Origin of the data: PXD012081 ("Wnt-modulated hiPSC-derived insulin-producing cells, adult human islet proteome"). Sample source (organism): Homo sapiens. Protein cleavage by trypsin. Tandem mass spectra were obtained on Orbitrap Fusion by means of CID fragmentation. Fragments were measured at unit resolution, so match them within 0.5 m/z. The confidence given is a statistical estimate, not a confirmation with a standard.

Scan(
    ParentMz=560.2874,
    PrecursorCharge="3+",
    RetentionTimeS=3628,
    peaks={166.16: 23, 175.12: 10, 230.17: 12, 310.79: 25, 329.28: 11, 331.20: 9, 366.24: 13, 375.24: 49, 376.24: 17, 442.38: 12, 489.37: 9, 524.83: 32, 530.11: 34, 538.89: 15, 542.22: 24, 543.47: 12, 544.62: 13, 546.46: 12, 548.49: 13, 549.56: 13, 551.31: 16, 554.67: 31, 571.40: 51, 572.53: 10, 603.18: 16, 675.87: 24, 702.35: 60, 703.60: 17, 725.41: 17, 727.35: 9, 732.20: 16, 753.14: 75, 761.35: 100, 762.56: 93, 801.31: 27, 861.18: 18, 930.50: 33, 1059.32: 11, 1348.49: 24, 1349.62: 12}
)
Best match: (tmt)-VLEMVEEC(cam)ERR
Confidence: 99%
Calculated mass: 1677.8381 Da | Error: +1.3 ppm | Matched intensity: 54% | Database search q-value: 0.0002 | Organism: Homo sapiens | Residues the ladder does not order: C8-E9
Annotated peaks:
y1: 175.12
y2: 331.20
y2(2+): 166.16
y4(2+): 310.79
y5(2+): 375.24
y7(2+): 489.37
y10(2+): 675.87
b1: 329.28
b2: 442.38
b3: 571.40
b4: 702.35
b5: 801.31
b6: 930.50
b7: 1059.32
b7(2+): 530.11
b9: 1348.49
b10(2+): 753.14
y4-NH3: 603.18
y5-NH3: 732.20
y5-H2O(2+): 366.24
b3 iso1: 572.53
b9 iso1: 1349.62